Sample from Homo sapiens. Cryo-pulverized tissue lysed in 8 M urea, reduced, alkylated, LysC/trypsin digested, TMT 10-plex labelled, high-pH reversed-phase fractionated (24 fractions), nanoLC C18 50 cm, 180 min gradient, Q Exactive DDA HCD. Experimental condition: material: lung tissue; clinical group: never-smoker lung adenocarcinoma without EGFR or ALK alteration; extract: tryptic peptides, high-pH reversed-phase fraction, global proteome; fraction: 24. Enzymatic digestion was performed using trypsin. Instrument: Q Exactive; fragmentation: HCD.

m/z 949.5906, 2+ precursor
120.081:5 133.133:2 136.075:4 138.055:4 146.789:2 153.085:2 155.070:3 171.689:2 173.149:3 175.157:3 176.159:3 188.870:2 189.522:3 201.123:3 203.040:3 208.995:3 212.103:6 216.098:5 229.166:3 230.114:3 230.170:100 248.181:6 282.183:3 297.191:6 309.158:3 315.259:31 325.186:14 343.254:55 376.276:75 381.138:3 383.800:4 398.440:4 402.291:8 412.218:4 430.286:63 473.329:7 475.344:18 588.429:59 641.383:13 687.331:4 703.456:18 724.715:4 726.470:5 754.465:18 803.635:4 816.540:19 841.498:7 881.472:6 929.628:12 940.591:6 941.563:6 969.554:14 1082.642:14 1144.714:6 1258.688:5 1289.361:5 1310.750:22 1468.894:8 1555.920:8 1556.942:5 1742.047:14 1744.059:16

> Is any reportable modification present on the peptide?
Yes - a TMT 6/10/11-plex tag on the N-terminus and a TMT 6/10/11-plex tag on K14.

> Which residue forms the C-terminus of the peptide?
K, that is, lysine.

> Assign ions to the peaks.
376.28 [y1]; 475.34 [y2]; 588.43 [y3]; 703.46 [y4]; 816.54 [y5]; 929.63 [y6]; 1144.71 [y8]; 1468.89 [y12]; 1555.92 [y13]; 343.25 [b1]; 430.29 [b2]; 641.38 [b5]; 754.47 [b6]; 841.50 [b7]; 969.55 [b8]; 1082.64 [b9]; 1310.75 [b11]; 315.26 [a1]; 402.29 [a2]; 726.47 [a6]; 941.56 [a8]; 940.59 [precursor-H2O++]; 201.12 [int. IS]; 212.10 [int. PGG]; 216.10 [int. SQ]; 325.19 [int. PGGI]; 412.22 [int. PGGIS]; 230.17 [cleaved tag]

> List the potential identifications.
{"(tmt)-ISPGGISQILDLVK(tmt)": "confident, 99%"}

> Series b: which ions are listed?
b1, b2, b5, b6, b7, b8, b9 and b11.

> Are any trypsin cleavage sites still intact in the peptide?
Zero missed sites.